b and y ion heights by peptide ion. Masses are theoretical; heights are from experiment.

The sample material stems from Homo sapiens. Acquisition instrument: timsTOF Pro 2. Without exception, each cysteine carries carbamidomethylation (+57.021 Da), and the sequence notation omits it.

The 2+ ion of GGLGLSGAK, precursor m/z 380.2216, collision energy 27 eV
- Mz 275.171 Int 231 "y3"
- Mz 285.156 Int 133 "b4"
- Mz 362.203 Int 191 "y4"
- Mz 475.287 Int 138 "y5"
- Mz 532.309 Int 999 "y6"
- Mz 645.393 Int 192 "y7"
- Mz 702.414 Int 102 "y8"

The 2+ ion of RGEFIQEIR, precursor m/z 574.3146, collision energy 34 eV
- Mz 490.241 Int 159 "b4"
- Mz 603.325 Int 777 "b5"
- Mz 731.383 Int 999 "b6"
- Mz 860.426 Int 587 "b7"
- Mz 991.521 Int 761 "y8"

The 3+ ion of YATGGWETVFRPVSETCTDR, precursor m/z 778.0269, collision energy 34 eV
- Mz 235.108 Int 824 "b2"
- Mz 336.155 Int 596 "b3"
- Mz 391.194 Int 473 "y3"
- Mz 393.177 Int 432 "b4"
- Mz 434.677 Int 789 "y7^2+"
- Mz 450.198 Int 456 "b5"
- Mz 551.224 Int 199 "y4"
- Mz 610.788 Int 555 "y10^2+"
- Mz 634.807 Int 573 "b11^2+"
- Mz 636.278 Int 602 "b6"
- Mz 652.272 Int 374 "y5"
- Mz 684.322 Int 584 "y11^2+"
- Mz 732.867 Int 584 "b13^2+"
- Mz 733.856 Int 502 "y12^2+"
- Mz 765.320 Int 427 "b7"
- Mz 776.383 Int 386 "b14^2+"
- Mz 784.380 Int 549 "y13^2+"
- Mz 848.902 Int 678 "y14^2+"
- Mz 866.368 Int 321 "b8"
- Mz 868.346 Int 205 "y7"
- Mz 941.941 Int 993 "y15^2+"
- Mz 965.436 Int 298 "b9"
- Mz 970.452 Int 707 "y16^2+"
- Mz 971.444 Int 795 "b17^2+"
- Mz 998.963 Int 614 "y17^2+"
- Mz 1049.487 Int 999 "y18^2+"
- Mz 1064.468 Int 427 "y9"
- Mz 1085.005 Int 432 "y19^2+"
- Mz 1112.505 Int 146 "b10"

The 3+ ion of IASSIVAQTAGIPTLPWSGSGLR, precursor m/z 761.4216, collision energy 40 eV
- Mz 272.160 Int 300 "b3"
- Mz 288.203 Int 223 "y2"
- Mz 359.193 Int 248 "b4"
- Mz 430.225 Int 253 "y8^2+"
- Mz 432.257 Int 158 "y4"
- Mz 472.277 Int 373 "b5"
- Mz 486.767 Int 278 "y9^2+"
- Mz 489.278 Int 315 "y5"
- Mz 571.345 Int 188 "b6"
- Mz 576.310 Int 493 "y6"
- Mz 585.817 Int 488 "y11^2+"
- Mz 642.359 Int 125 "y12^2+"
- Mz 642.382 Int 75 "b7"
- Mz 762.389 Int 614 "y7"
- Mz 770.441 Int 298 "b8"
- Mz 859.442 Int 999 "y8"
- Mz 871.488 Int 333 "b9"
- Mz 942.525 Int 210 "b10"
- Mz 972.526 Int 298 "y9"
- Mz 999.547 Int 308 "b11"
- Mz 1073.574 Int 218 "y10"
- Mz 1112.631 Int 328 "b12"
- Mz 1170.627 Int 511 "y11"
- Mz 1340.732 Int 220 "y13"
- Mz 1411.769 Int 128 "y14"
- Mz 1512.817 Int 98 "y15"

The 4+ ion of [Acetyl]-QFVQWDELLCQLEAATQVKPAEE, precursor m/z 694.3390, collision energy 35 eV
- Mz 672.356 Int 810 "y6"
- Mz 731.351 Int 715 "b5"
- Mz 843.922 Int 999 "y15^2+"
- Mz 900.464 Int 887 "y16^2+"
- Mz 901.463 Int 896 "y8"
- Mz 964.985 Int 500 "y17^2+"
- Mz 975.421 Int 551 "b7"
- Mz 1201.589 Int 534 "b9"

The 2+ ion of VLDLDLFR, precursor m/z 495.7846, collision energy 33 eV
- Mz 322.187 Int 100 "y2"
- Mz 328.187 Int 112 "b3"
- Mz 435.271 Int 478 "y3"
- Mz 550.298 Int 207 "y4"
- Mz 556.298 Int 65 "b5"
- Mz 663.382 Int 566 "y5"
- Mz 778.409 Int 999 "y6"
- Mz 891.493 Int 499 "y7"

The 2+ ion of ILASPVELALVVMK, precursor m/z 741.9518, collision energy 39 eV
- Mz 227.175 Int 215 "b2"
- Mz 298.213 Int 278 "b3"
- Mz 377.222 Int 239 "y3"
- Mz 385.245 Int 236 "b4"
- Mz 476.290 Int 210 "y4"
- Mz 482.297 Int 176 "b5"
- Mz 581.366 Int 249 "b6"
- Mz 589.374 Int 199 "y5"
- Mz 660.411 Int 215 "y6"
- Mz 710.408 Int 239 "b7"
- Mz 773.495 Int 637 "y7"
- Mz 823.492 Int 252 "b8"
- Mz 894.529 Int 194 "b9"
- Mz 902.538 Int 451 "y8"
- Mz 1001.606 Int 270 "y9"
- Mz 1007.614 Int 123 "b10"
- Mz 1098.659 Int 999 "y10"
- Mz 1106.682 Int 144 "b11"
- Mz 1185.691 Int 121 "y11"
- Mz 1256.728 Int 113 "y12"
- Mz 1369.812 Int 246 "y13"

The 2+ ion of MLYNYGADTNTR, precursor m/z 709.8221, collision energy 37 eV
- Mz 390.210 Int 706 "y3"
- Mz 606.284 Int 673 "y5"
- Mz 734.343 Int 576 "y7"
- Mz 897.406 Int 348 "y8"
- Mz 928.387 Int 652 "b8"
- Mz 1011.449 Int 727 "y9"
- Mz 1029.435 Int 98 "b9"
- Mz 1174.512 Int 999 "y10"
- Mz 1244.525 Int 847 "b11"
- Mz 1287.596 Int 98 "y11"

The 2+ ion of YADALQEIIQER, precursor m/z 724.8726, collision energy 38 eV
- Mz 235.108 Int 182 "b2"
- Mz 304.162 Int 160 "y2"
- Mz 350.135 Int 108 "b3"
- Mz 421.172 Int 258 "b4"
- Mz 432.220 Int 154 "y3"
- Mz 534.256 Int 96 "b5"
- Mz 545.304 Int 257 "y4"
- Mz 658.388 Int 384 "y5"
- Mz 662.314 Int 96 "b6"
- Mz 787.431 Int 894 "y6"
- Mz 791.357 Int 219 "b7"
- Mz 904.441 Int 77 "b8"
- Mz 915.489 Int 999 "y7"
- Mz 1017.525 Int 36 "b9"
- Mz 1028.573 Int 461 "y8"
- Mz 1099.611 Int 61 "y9"
- Mz 1145.584 Int 48 "b10"
- Mz 1214.638 Int 98 "y10"
- Mz 1285.675 Int 46 "y11"

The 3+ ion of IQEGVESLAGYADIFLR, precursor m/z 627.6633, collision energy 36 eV
- Mz 371.193 Int 799 "b3"
- Mz 449.245 Int 509 "y7^2+"
- Mz 513.274 Int 608 "y9^2+"
- Mz 527.282 Int 726 "b5"
- Mz 548.355 Int 663 "y4"
- Mz 656.325 Int 836 "b6"
- Mz 663.382 Int 463 "y5"
- Mz 734.420 Int 654 "y6"
- Mz 856.441 Int 245 "b8"
- Mz 897.483 Int 164 "y7"
- Mz 954.504 Int 536 "y8"
- Mz 1025.542 Int 999 "y9"

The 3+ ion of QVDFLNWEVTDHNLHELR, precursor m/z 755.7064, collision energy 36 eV
- Mz 288.203 Int 211 "y2"
- Mz 490.230 Int 319 "b4"
- Mz 517.262 Int 713 "y8^2+"
- Mz 554.305 Int 502 "y4"
- Mz 567.786 Int 330 "y9^2+"
- Mz 667.389 Int 194 "y5"
- Mz 681.842 Int 972 "y11^2+"
- Mz 774.881 Int 680 "y12^2+"
- Mz 781.432 Int 97 "y6"
- Mz 831.903 Int 405 "y13^2+"
- Mz 888.445 Int 589 "y14^2+"
- Mz 903.436 Int 351 "b7"
- Mz 918.490 Int 335 "y7"
- Mz 1019.492 Int 999 "y16^2+"
- Mz 1069.027 Int 486 "y17^2+"
- Mz 1134.565 Int 308 "y9"
- Mz 1233.633 Int 54 "y10"
- Mz 1362.676 Int 330 "y11"
- Mz 1548.755 Int 54 "y12"

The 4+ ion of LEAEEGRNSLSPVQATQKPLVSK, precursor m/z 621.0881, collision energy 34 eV
- Mz 243.134 Int 933 "b2"
- Mz 333.213 Int 669 "y3"
- Mz 450.779 Int 850 "y8^2+"
- Mz 543.350 Int 999 "y5"
- Mz 593.789 Int 751 "b11^2+"
- Mz 648.388 Int 710 "y12^2+"
- Mz 671.445 Int 471 "y6"
- Mz 691.849 Int 74 "b13^2+"
- Mz 799.504 Int 818 "y7"
- Mz 900.551 Int 867 "y8"
- Mz 971.588 Int 429 "y9"
- Mz 986.454 Int 239 "b9"
- Mz 1099.647 Int 239 "y10"
- Mz 1198.715 Int 520 "y11"
- Mz 1295.768 Int 239 "y12"

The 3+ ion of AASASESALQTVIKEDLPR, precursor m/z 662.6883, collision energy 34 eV
- Mz 315.166 Int 325 "y5^2+"
- Mz 385.256 Int 244 "y3"
- Mz 485.290 Int 583 "y8^2+"
- Mz 599.843 Int 104 "y10^2+"
- Mz 604.257 Int 398 "b7"
- Mz 629.325 Int 104 "y5"
- Mz 656.385 Int 628 "y11^2+"
- Mz 675.294 Int 407 "b8"
- Mz 735.420 Int 999 "y13^2+"
- Mz 757.420 Int 312 "y6"
- Mz 799.941 Int 325 "y14^2+"
- Mz 843.457 Int 560 "y15^2+"
- Mz 870.504 Int 230 "y7"
- Mz 878.976 Int 384 "y16^2+"
- Mz 922.492 Int 375 "y17^2+"
- Mz 969.573 Int 380 "y8"
- Mz 1198.679 Int 294 "y10"

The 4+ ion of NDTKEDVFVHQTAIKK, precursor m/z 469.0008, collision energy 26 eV
- Mz 344.721 Int 462 "y6^2+"
- Mz 413.251 Int 393 "y7^2+"
- Mz 462.785 Int 890 "y8^2+"
- Mz 536.319 Int 999 "y9^2+"
- Mz 560.377 Int 293 "y5"
- Mz 585.853 Int 467 "y10^2+"
- Mz 588.262 Int 437 "b5"
- Mz 643.367 Int 432 "y11^2+"
- Mz 688.435 Int 378 "y6"
- Mz 703.289 Int 358 "b6"
- Mz 707.888 Int 522 "y12^2+"
- Mz 771.936 Int 457 "y13^2+"
- Mz 802.358 Int 268 "b7"
- Mz 825.494 Int 432 "y7"
- Mz 924.562 Int 278 "y8"